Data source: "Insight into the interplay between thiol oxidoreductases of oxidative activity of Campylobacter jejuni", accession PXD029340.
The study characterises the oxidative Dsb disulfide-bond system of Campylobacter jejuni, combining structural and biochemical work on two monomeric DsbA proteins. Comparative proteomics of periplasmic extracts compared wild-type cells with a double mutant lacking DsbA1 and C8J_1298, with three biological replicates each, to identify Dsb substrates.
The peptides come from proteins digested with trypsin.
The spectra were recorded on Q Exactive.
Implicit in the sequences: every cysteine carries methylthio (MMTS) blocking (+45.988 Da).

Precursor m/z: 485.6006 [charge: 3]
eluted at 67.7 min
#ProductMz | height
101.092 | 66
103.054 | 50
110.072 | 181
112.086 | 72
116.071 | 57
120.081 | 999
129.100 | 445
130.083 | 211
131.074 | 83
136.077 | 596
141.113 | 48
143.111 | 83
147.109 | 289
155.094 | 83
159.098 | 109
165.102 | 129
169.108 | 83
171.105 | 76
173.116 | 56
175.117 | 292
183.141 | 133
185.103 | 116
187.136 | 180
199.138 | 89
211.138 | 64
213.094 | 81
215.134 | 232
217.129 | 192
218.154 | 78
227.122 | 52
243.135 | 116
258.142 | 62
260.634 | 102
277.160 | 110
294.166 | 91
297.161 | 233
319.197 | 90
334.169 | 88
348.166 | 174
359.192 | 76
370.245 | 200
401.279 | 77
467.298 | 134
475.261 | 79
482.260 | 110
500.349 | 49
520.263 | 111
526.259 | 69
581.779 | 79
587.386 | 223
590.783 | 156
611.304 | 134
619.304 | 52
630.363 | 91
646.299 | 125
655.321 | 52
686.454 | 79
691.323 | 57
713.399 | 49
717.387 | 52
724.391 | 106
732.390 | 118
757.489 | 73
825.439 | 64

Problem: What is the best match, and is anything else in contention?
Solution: KGLAPYTLEYTAK
Reliability: firm, 99%

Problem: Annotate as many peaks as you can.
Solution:
| m/z | ion |
|---|---|
| 218.154 | y2 +AK |
| 319.197 | y3 +T |
| 482.260 | y4 +Y |
| 611.304 | y5 +E |
| 724.391 | y6 +L |
| 825.439 | y7 +T |
| 370.245 | b4 |
| 467.298 | b5 +P |
| 630.363 | b6 +Y |
| 713.399 | b7-H2O |
| 136.077 | Imm-Y |

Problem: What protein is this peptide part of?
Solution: Periplasmic nitrate reductase (napA, A8FLJ3), residues 368 to 380.